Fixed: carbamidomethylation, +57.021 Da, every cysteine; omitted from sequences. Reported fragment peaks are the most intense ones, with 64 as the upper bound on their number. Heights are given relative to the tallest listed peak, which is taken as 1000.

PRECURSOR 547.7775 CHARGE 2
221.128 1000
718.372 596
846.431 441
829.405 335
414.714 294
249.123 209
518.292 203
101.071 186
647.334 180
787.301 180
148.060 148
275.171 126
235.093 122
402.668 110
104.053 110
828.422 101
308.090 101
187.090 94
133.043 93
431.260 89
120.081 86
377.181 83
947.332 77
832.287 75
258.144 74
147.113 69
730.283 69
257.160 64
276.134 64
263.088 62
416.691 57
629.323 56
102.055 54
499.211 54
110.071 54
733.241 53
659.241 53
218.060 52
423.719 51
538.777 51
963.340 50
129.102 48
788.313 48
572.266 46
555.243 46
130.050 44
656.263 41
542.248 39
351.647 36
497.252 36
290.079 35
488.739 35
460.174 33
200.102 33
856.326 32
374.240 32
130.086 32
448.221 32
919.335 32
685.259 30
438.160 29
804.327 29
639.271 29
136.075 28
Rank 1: TFQAESGVQK [confident, 99%]
Chemical formula: C47H75N13O17
Precursor error: +0.1 ppm
Explained intensity: 67%
Bonds covered: 9 of 9
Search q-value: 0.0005
Order not fixed by the main ion series: none
Interpreted peaks:
221.128 1000 [a2]
718.372 596 [y7]
846.431 441 [y8]
829.405 335 [y8-17]
414.714 294 [y8-18^2]
249.123 209 [b2]
518.292 203 [y5]
101.071 186 [imm(Q)]
647.334 180 [y6]
787.301 180 [?]
148.060 148 [?]
275.171 126 [y2]
235.093 122 [?]
402.668 110 [?]
104.053 110 [?]
828.422 101 [y8-18]
308.090 101 [?]
187.090 94 [?]
133.043 93 [?]
431.260 89 [y4]
120.081 86 [imm(F)]
377.181 83 [b3]
947.332 77 [?]
832.287 75 [?]
258.144 74 [y2-17]
147.113 69 [y1]
730.283 69 [?]
257.160 64 [y2-18]
276.134 64 [int. FQ]
263.088 62 [?]
416.691 57 [?]
629.323 56 [y6-18]
102.055 54 [imm(E)]
499.211 54 [?]
110.071 54 [?]
733.241 53 [?]
659.241 53 [?]
218.060 52 [?]
423.719 51 [y8^2]
538.777 51 [?]
963.340 50 [?]
129.102 48 [y1-18]
788.313 48 [?]
572.266 46 [?]
555.243 46 [?]
130.050 44 [?]
656.263 41 [?]
542.248 39 [?]
351.647 36 [?]
497.252 36 [y9^2]
290.079 35 [?]
488.739 35 [y9-17^2]
460.174 33 [?]
200.102 33 [int. QA]
856.326 32 [?]
374.240 32 [y3]
130.086 32 [y1-17]
448.221 32 [b4]
919.335 32 [?]
685.259 30 [?]
438.160 29 [?]
804.327 29 [?]
639.271 29 [?]
136.075 28 [?]

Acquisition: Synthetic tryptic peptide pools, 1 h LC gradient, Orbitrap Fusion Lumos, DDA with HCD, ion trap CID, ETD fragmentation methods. The sample: run type: standard; material: synthetic tryptic peptide pool. Note that fragmentation was by HCD. The sample consists of synthetic peptides.